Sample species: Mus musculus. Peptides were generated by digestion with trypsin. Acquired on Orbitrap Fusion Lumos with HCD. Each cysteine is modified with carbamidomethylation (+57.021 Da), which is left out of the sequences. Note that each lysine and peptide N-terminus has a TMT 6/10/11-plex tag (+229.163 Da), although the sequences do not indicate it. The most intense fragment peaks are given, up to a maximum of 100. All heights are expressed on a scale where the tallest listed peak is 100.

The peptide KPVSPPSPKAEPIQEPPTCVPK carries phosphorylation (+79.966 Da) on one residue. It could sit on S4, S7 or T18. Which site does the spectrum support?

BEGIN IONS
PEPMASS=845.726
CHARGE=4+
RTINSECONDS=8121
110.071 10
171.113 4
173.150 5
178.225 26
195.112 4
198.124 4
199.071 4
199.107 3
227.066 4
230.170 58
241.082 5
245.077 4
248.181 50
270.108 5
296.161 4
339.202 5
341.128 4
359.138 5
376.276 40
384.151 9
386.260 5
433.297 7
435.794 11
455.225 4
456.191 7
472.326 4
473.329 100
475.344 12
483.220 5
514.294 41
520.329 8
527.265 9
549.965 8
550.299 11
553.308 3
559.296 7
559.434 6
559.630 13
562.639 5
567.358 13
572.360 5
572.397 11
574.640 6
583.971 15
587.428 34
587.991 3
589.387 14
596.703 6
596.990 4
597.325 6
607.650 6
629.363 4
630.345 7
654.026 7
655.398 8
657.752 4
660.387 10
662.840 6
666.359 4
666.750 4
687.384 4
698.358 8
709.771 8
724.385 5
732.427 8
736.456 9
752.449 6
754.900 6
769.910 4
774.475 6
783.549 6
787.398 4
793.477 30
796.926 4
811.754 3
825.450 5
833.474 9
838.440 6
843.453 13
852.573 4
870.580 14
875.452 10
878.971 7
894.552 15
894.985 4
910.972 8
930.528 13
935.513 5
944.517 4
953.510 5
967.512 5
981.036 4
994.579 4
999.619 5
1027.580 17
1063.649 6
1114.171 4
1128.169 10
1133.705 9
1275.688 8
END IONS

Take b4++ at 435.794 and b4 at 870.580: this evidence fits S7 and not S4. The signal assigned to y7++ at 514.294, y6 at 930.528 and y7 at 1027.580 is compatible with S7 and not with T18. site: S7 | peptide: KPVSPPS[Phospho]PKAEPIQEPPTCVPK.

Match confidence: 0.99
Matched peaks: 230.17 is tag ion | 296.16 is internal PPT | 339.20 is internal PIQ | 341.13 is internal PTC-H2O | 359.14 is internal PTC | 376.28 is y1 | 435.79 is b4++ | 456.19 is internal PPTC | 473.33 is y2 | 514.29 is y7++ | 559.43 is a1 | 567.36 is b7-H3PO4++ | 572.40 is y3 | 587.43 is b1 | 629.36 is b11+++ | 655.40 is internal PKAE | 732.43 is y4 | 752.45 is internal PKAEP | 783.55 is b3 | 833.47 is y5 | 852.57 is b4-H2O | 870.58 is b4 | 894.55 is b11-H3PO4++ | 930.53 is y6 | 999.62 is b13-H3PO4++ | 1027.58 is y7 | 1063.65 is b14-H3PO4++ | 1128.17 is b15-H3PO4++ | 1133.71 is b7-H3PO4